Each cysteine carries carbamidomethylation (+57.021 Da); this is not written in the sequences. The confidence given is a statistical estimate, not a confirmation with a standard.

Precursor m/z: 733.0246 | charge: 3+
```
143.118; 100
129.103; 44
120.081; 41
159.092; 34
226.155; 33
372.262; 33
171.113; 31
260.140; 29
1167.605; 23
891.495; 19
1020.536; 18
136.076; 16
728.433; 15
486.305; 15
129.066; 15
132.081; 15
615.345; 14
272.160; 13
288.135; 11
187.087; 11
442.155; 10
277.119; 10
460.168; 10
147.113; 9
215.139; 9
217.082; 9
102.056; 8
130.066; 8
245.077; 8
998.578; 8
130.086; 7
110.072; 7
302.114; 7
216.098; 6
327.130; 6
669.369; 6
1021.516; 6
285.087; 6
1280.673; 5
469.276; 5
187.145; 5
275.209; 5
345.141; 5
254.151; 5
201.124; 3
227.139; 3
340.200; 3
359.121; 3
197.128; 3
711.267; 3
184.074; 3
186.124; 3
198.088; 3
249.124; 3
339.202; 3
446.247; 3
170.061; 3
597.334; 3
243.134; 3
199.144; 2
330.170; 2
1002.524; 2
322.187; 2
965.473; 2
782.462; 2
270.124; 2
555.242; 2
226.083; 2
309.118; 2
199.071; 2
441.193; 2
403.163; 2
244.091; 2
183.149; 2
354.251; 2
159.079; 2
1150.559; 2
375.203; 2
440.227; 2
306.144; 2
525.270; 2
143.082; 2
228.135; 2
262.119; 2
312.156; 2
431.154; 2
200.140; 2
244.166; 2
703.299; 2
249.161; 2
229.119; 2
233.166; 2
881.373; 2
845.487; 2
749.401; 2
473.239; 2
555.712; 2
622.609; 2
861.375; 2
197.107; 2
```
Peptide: GITWDENTLFEYLENPKK (prob. 0.90)
PTMs: none
Chemical formula: C101H149N23O32
Calculated mass: 2196.0739 Da
Cleavages seen: 12 of 17
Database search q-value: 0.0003
Organism: Neurospora crassa
Explained peaks: {"y1": 147.113, "y2": 275.209, "y3": 372.262, "y4": 486.305, "y5": 615.345, "y6": 728.433, "y7": 891.495, "y7²⁺": 446.247, "y8": 1020.536, "y9": 1167.605, "y10": 1280.673, "b2": 171.113, "b3": 272.160, "y1-H2O": 129.103, "y1-NH3": 130.086, "y3-H2O": 354.251, "y4-NH3": 469.276, "y5-H2O": 597.334, "y8-H2O": 1002.524, "y9-NH3": 1150.559, "b3-H2O": 254.151, "b4-H2O": 440.227, "a2": 143.118, "a3": 244.166, "internal IT-CO": 187.145, "internal IT-H2O": 197.128, "internal NT-H2O": 198.088, "internal IT": 215.139, "internal NT": 216.098, "internal DE-CO": 217.082, "internal EN-H2O": 226.083, "internal PK": 226.155, "internal LE": 243.134, "internal EN": 244.091, "internal DE": 245.077, "internal FE-CO": 249.124, "internal TW-CO": 260.140, "internal TW-H2O": 270.124, "internal FE": 277.119, "internal TW": 288.135, "internal WD": 302.114, "internal ENT-H2O": 327.130, "internal NPK": 340.200, "internal ENT": 345.141, "internal DEN": 359.121, "internal TWD": 403.163, "internal WDE": 431.154, "internal DENT": 460.168, "Imm-E": 102.056, "Imm-F": 120.081, "Imm-Y": 136.076, "Imm-W": 159.092}

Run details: In terms of species, the sample is from Neurospora crassa. Conditions of this sample: strain: FGSC 2489; genotype: wild type; medium: Vogel's salts, pre-grown on 2% sucrose; treatment: D-galacturonic acid + L-rhamnose; dose: 1 mM each; time: 2 minute. The proteins were cleaved with trypsin. The instrument was Q Exactive.